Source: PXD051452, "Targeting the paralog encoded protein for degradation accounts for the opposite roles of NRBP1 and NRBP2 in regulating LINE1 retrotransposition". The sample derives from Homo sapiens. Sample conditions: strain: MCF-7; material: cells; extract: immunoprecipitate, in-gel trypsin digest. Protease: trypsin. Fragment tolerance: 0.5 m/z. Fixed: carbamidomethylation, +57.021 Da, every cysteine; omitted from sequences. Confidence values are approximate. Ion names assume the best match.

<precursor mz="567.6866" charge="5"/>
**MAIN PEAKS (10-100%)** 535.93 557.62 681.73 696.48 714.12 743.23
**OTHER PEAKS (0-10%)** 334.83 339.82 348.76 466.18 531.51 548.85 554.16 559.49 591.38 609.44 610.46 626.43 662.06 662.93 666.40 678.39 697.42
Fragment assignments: 681.73 -> y19+++; 714.12 -> y20+++; 609.44 -> b6; 696.48 -> b7; 348.76 -> b7++; 591.38 -> b6-H2O; 610.46 -> b6 iso1; 697.42 -> b7 iso1
Top candidate: HSSSPLSPGGPTHLTKPTTTSSSERER - 60%